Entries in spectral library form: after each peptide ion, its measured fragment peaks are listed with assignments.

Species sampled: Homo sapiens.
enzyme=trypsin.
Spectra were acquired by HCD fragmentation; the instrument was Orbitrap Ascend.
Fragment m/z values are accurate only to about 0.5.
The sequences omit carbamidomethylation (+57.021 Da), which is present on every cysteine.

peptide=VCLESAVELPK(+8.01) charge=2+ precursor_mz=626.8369
136.08 16
137.07 13
143.09 21
155.10 12 y1
159.05 22
175.05 14
185.10 19
186.10 12
187.06 22
199.17 25
219.15 13
232.07 15 a2
243.10 24
246.13 29
252.14 36 y2
260.05 42 b2
282.07 13
301.00 19
341.35 12
365.14 13
369.21 16
372.00 17
403.14 14
409.57 19
433.53 12
437.84 13
463.80 14
469.19 13
470.18 15
481.53 17
494.31 19 y4
500.12 12
511.36 16
514.24 12
515.39 12
530.09 17
572.34 13
574.25 14
587.33 17
593.49 23 y5
604.97 13
621.45 13
623.42 12
624.47 12
629.30 16
664.41 16 y6
681.42 43
720.61 15
721.44 12
725.40 12
734.54 13
742.34 14
751.48 51 y7
765.64 14
768.49 100
817.43 21
818.47 19
839.58 19
840.54 19
880.53 69 y8
881.61 72
882.73 14
909.47 13
993.64 98 y9
Probability correct: 99%

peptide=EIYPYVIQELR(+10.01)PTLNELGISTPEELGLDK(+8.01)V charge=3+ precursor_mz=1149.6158
197.13 6
215.13 33 a2
225.08 5 b2-18
233.19 21
243.12 20 b2
254.18 6 y2
261.12 24
356.16 9
360.15 25
369.21 5 y3
424.20 5
473.27 8
482.28 6 y4
485.16 5
523.35 7
539.40 15 y5
601.41 7
602.44 7
639.39 6
648.34 7 b5-18
652.42 14 y6
717.88 6
754.39 8
765.41 8 b6
781.59 9 y7
782.51 15
838.97 10
843.51 9
844.53 6
867.54 13
890.64 8
948.99 5
1006.63 8 b8
1007.61 46 y9
1008.65 10 y9 13C
1009.60 14
1068.93 10 y28^3
1091.66 5
1100.05 14 y20^2
1108.63 15 y10
1156.73 16 y21^2
1195.63 34 y11
1204.69 7
1221.05 14 b21^2 or y22^2
1276.20 8 y23-18^2
1285.25 23 y23^2
1303.79 5
1304.77 7
1308.74 6 y12
1332.98 7 y24-18^2
1341.66 45 y24^2
1342.36 8
1365.79 25 y13
1374.82 6
1391.17 19 y25^2
1391.79 7
1414.83 11 b11
1472.88 18 y26^2
1478.88 10 y14
1512.28 10
1520.77 10
1521.44 100 y27^2
1563.82 7
1602.99 16 y28^2
Probability correct: 99%

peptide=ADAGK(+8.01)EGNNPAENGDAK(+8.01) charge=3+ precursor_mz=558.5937
137.33 17
141.05 30
159.00 16
174.96 17
212.15 15
226.10 52 y2 or b5^2
239.07 44
240.18 15
244.07 25
268.06 17
287.10 15
299.47 15
313.10 25
314.06 15
328.30 17
341.23 26 y3
355.12 15
396.88 15
405.13 48 y8^2
412.11 17
416.34 22
427.99 15
436.15 24
445.29 28
446.25 24
451.26 16 b5
471.32 16
483.18 20
496.75 29
498.16 28
505.91 64
512.29 20 y5
517.59 47 b11^2
518.92 23
523.43 100
525.39 37
526.48 21
530.28 20
540.29 71
541.16 70
549.43 68
550.27 19
552.68 56 prec-18^3
565.39 23
569.30 18
584.18 36
586.31 16
623.44 16
627.46 17
641.35 45 y6
643.23 16
654.33 15
667.75 25
712.45 56 y7
718.25 53
719.55 15
729.53 23
744.47 21 y15^2
751.43 40 b8
759.43 17
795.28 15
809.44 99 y8
848.53 17
865.44 30 b9
Probability correct: 99%

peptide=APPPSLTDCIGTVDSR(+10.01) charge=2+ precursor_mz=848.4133
141.00 17 a2
156.07 21
169.12 18 b2
185.09 8 y1
193.00 10
195.07 8
233.03 6
240.11 7
266.08 9 b3
269.11 12
272.20 38 y2
298.19 7
310.96 5
324.10 6
357.09 6
361.17 7
363.21 7 b4
420.17 9
428.18 6
429.24 7
437.17 9
446.29 8
456.20 8
473.19 6
489.18 9
528.30 7
535.32 6 a6
563.24 10 b6
566.57 6
580.13 8
602.37 7
611.62 31
644.37 9 y6
673.15 7
694.27 5
707.07 6
708.39 6
715.92 16 y13^2
725.57 8
757.28 11 y7
764.36 100 y14^2
765.97 6
803.85 10
812.34 6
812.96 44 y15^2
815.91 6
830.46 6
839.49 13 prec-18^2
917.47 18 y8
988.45 12
1032.48 8 y9
1035.59 6
1125.68 7
1133.58 9 y10
1156.59 6
1204.59 5
1222.61 31
1256.67 21
1258.70 6
1333.65 17 y12
1339.70 8
1430.73 39 y13
1509.75 5 y14-18
1527.70 95 y14
Probability correct: 99%

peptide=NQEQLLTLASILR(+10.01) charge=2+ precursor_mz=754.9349
136.05 45
173.10 100
174.07 26
200.12 21
201.11 32
213.15 22
221.04 44
226.04 16 b2-17
228.09 19
243.03 26 b2
271.15 16
289.10 27
292.09 18
299.19 18
315.11 19
342.07 29 y6^2
355.17 18 b3-17
406.14 60
407.14 22
413.14 46
414.16 29
442.94 20
456.02 21
484.18 17
498.23 22 y4
512.23 30
513.29 17
514.28 16
518.41 53
519.27 52
520.31 30
527.22 21
528.28 17
569.27 20 y5
632.48 32
633.42 44
682.47 26 y6
697.38 20
703.54 50
704.45 19
705.45 19
746.50 38
774.49 59
775.48 54
776.48 21
783.53 45 y7
859.67 35
880.39 16
885.53 25
886.44 21
896.64 65 y8
898.50 15
902.54 39
903.56 56
904.61 34
972.67 27
1001.60 15
1002.60 34
1003.58 25
1009.70 34 y9
1073.65 32
1137.76 29 y10
1201.64 18
1266.76 38 y11
Probability correct: 99%